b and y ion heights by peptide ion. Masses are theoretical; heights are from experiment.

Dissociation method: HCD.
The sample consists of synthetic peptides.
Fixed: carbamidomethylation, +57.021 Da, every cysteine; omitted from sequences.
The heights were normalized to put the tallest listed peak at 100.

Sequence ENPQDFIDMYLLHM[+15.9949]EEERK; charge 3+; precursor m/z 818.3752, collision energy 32
147.1128 ... 10% y_1
244.0928 ... 47% b_2
303.2139 ... 14% y_2
341.1456 ... 100% b_3
432.2565 ... 19% y_3
487.7216 ... 25% y_7²⁺
544.2637 ... 6% y_8²⁺
561.2991 ... 8% y_4
600.8057 ... 5% y_9²⁺
682.3373 ... 16% y_10²⁺
690.3417 ... 21% y_5
747.8576 ... 37% y_11²⁺
805.3711 ... 57% y_12²⁺
837.3771 ... 29% y_6
861.9131 ... 31% y_13²⁺
935.4473 ... 39% y_14²⁺
974.4360 ... 47% y_7
992.9608 ... 72% y_15²⁺
1056.9901 ... 25% y_16²⁺
1087.5200 ... 33% y_8
1105.5165 ... 56% y_17²⁺
1200.6041 ... 16% y_9
1363.6675 ... 6% y_10

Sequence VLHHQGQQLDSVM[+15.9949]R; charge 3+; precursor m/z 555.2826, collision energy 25
322.1544 ... 7% y_2
400.7117 ... 22% b_7²⁺
464.7410 ... 100% b_8²⁺
508.2548 ... 17% y_4
521.2831 ... 29% b_9²⁺
578.7965 ... 32% b_10²⁺
623.2817 ... 66% y_5
672.3576 ... 11% b_6
726.3441 ... 33% y_12²⁺
736.3658 ... 28% y_6
782.8861 ... 8% y_13²⁺
800.4162 ... 14% b_7
864.4244 ... 19% y_7

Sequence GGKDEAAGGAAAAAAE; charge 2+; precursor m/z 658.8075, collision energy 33
115.0502 ... 1% b_2
148.0604 ... 77% y_1
219.0975 ... 100% y_2
243.1452 ... 5% b_3
290.1347 ... 18% y_3
358.1721 ... 8% b_4
361.1718 ... 9% y_4
372.1696 ... 3% b_9²⁺
407.6881 ... 27% b_10²⁺
432.2089 ... 4% y_5
443.2067 ... 81% b_11²⁺
478.7253 ... 92% b_12²⁺
487.2147 ... 11% b_5
503.2460 ... 2% y_6
514.2438 ... 42% b_13²⁺
549.7623 ... 7% b_14²⁺
558.2518 ... 28% b_6
585.2809 ... 1% b_15²⁺
629.2889 ... 37% b_7
630.2968 ... 7% y_15²⁺
631.3046 ... 1% y_8
686.3104 ... 8% b_8
688.3260 ... 1% y_9
743.3318 ... 10% b_9
759.3632 ... 1% y_10
814.3690 ... 25% b_10
885.4061 ... 36% b_11
956.4432 ... 35% b_12
1027.4803 ... 29% b_13
1098.5175 ... 22% b_14
1169.5546 ... 3% b_15

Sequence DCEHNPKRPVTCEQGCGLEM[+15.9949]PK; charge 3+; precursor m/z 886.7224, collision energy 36
147.1128 ... 21% y_1
244.1656 ... 100% y_2
276.0649 ... 20% b_2
391.2010 ... 17% y_3
405.1075 ... 8% b_3
519.2327 ... 8% b_8²⁺
520.2436 ... 7% y_4
542.1664 ... 44% b_4
656.2093 ... 51% b_5
690.3491 ... 6% y_6
876.3831 ... 9% b_14²⁺
907.4012 ... 7% y_8
984.9091 ... 5% b_16²⁺
1001.9790 ... 26% y_17²⁺
1013.4199 ... 21% b_17²⁺
1037.4581 ... 9% b_8
1059.0005 ... 7% y_18²⁺
1069.9619 ... 8% b_18²⁺
1127.5299 ... 4% y_19²⁺
1134.4832 ... 14% b_19²⁺
1134.5109 ... 14% b_9

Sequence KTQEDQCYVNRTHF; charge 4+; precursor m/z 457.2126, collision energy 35
166.0863 ... 100% y_1
179.6079 ... 1% b_3²⁺
230.1499 ... 19% b_2
244.1292 ... 3% b_4²⁺
303.1452 ... 18% y_2
312.8277 ... 2% y_7³⁺
337.6721 ... 14% y_5²⁺
358.2085 ... 24% b_3
366.1713 ... 4% y_8³⁺
387.2063 ... 70% y_6²⁺
404.1928 ... 3% y_3
468.7379 ... 60% y_7²⁺
487.2511 ... 15% b_4
548.7533 ... 37% y_8²⁺
560.2939 ... 8% y_4
602.2780 ... 23% b_5
612.7826 ... 3% y_9²⁺
674.3369 ... 40% y_5
730.3366 ... 4% b_6
773.4053 ... 24% y_6
936.4686 ... 6% y_7

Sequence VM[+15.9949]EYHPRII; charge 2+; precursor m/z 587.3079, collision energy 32
132.1019 ... 1% y_1
245.1860 ... 1% y_2
247.1111 ... 19% b_2
318.2030 ... 5% y_5²⁺
376.1537 ... 19% b_3
399.7347 ... 4% y_6²⁺
401.2871 ... 5% y_3
464.2560 ... 5% y_7²⁺
465.2185 ... 7% b_7²⁺
498.3398 ... 100% y_4
521.7606 ... 3% b_8²⁺
537.7737 ... 27% y_8²⁺
539.2170 ... 4% b_4
635.3987 ... 40% y_5
676.2759 ... 10% b_5
798.4621 ... 31% y_6
927.5047 ... 59% y_7
1074.5400 ... 4% y_8

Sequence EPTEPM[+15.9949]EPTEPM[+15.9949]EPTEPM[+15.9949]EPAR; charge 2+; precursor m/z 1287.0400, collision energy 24
175.1190 ... 2% y_1
328.1503 ... 1% b_3
343.2088 ... 9% y_3
457.1929 ... 4% b_4
472.2514 ... 1% y_4
619.2868 ... 1% y_5
701.2811 ... 15% b_6
708.8103 ... 1% y_12²⁺
716.3396 ... 36% y_6
830.3237 ... 15% b_7
845.3822 ... 4% y_7
872.3818 ... 6% y_15²⁺
936.9031 ... 3% y_16²⁺
1010.4208 ... 4% y_17²⁺
1028.4241 ... 5% b_9
1043.4827 ... 27% y_9
1058.9473 ... 100% y_18²⁺
1123.4685 ... 6% y_19²⁺
1157.4667 ... 16% b_10
1172.5253 ... 5% y_10
1173.9923 ... 7% y_20²⁺
1222.5188 ... 1% y_21²⁺
1401.5548 ... 3% b_12
1416.6134 ... 59% y_12
1530.5974 ... 5% b_13
1545.6560 ... 4% y_13
1646.7036 ... 1% y_14
1743.7565 ... 27% y_15
1857.7405 ... 5% b_16
1872.7990 ... 3% y_16

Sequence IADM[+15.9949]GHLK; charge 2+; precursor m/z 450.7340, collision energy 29
147.1128 ... 52% y_1
185.1284 ... 42% b_2
358.6734 ... 10% y_6²⁺
394.1920 ... 34% y_7²⁺
601.3126 ... 13% y_5
716.3396 ... 70% y_6
787.3767 ... 100% y_7

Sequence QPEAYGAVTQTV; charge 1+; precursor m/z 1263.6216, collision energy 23
547.3086 ... 13% y_5
589.2617 ... 23% b_5
675.3672 ... 33% y_7
717.3203 ... 46% b_7
816.3887 ... 100% b_8
838.4305 ... 36% y_8
917.4363 ... 42% b_9
1045.4949 ... 46% b_10
1146.5426 ... 51% b_11

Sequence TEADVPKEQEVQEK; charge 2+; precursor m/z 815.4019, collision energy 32
147.1128 ... 6% y_1
231.0975 ... 45% b_2
276.1554 ... 9% y_2
302.1347 ... 12% b_3
404.2140 ... 5% y_3
417.1616 ... 50% b_4
503.2824 ... 7% y_4
509.2642 ... 3% y_8²⁺
516.2300 ... 9% b_5
557.7906 ... 27% y_9²⁺
564.2644 ... 2% b_10²⁺
607.3248 ... 8% y_10²⁺
632.3250 ... 3% y_5
664.8383 ... 3% y_11²⁺
700.3568 ... 13% y_12²⁺
760.3835 ... 7% y_6
764.8781 ... 2% y_13²⁺
870.4203 ... 1% b_8
889.4261 ... 11% y_7
998.4789 ... 2% b_9
1017.5211 ... 7% y_8
1114.5739 ... 100% y_9
1127.5215 ... 4% b_10
1213.6423 ... 6% y_10
1226.5900 ... 3% b_11
1328.6692 ... 4% y_11
1399.7063 ... 7% y_12

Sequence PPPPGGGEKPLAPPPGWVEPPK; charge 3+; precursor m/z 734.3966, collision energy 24
147.1128 ... 4% y_1
195.1128 ... 14% b_2
244.1656 ... 4% y_2
341.2183 ... 29% y_3
455.2451 ... 3% y_8²⁺
457.7402 ... 4% b_10²⁺
503.7715 ... 12% y_9²⁺
514.2822 ... 6% b_11²⁺
549.8007 ... 51% b_12²⁺
552.2979 ... 100% y_10²⁺
587.8164 ... 5% y_11²⁺
598.3271 ... 16% b_13²⁺
646.8535 ... 5% b_14²⁺
689.3253 ... 5% b_8
692.8848 ... 5% y_13²⁺
817.4203 ... 11% b_9
909.4828 ... 8% y_8
930.9858 ... 18% b_19²⁺
955.5121 ... 5% y_19²⁺
1004.0386 ... 21% y_20²⁺
1006.5356 ... 15% y_9
1052.5649 ... 3% y_21²⁺
1098.5942 ... 33% b_12
1103.5884 ... 42% y_10
1174.6255 ... 7% y_11

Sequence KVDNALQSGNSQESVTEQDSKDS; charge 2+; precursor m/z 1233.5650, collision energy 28
343.1976 ... 38% b_3
349.1718 ... 13% y_3
436.2038 ... 64% y_4
528.2776 ... 17% b_5
551.2308 ... 32% y_5
641.3617 ... 41% b_6
679.2893 ... 27% y_6
769.4203 ... 45% b_7
808.3319 ... 33% y_7
856.4523 ... 28% b_8
909.3796 ... 75% y_8
1008.4480 ... 16% y_9
1027.5167 ... 24% b_10
1095.4800 ... 38% y_10
1114.5487 ... 10% b_11
1123.5302 ... 10% b_21²⁺
1181.0437 ... 100% b_22²⁺
1242.6073 ... 18% b_12
1371.6499 ... 28% b_13
1439.6133 ... 16% y_13
1458.6819 ... 9% b_14
1557.7504 ... 29% b_15
1610.6776 ... 16% y_15
1658.7980 ... 9% b_16
1697.7097 ... 21% y_16
1787.8406 ... 10% b_17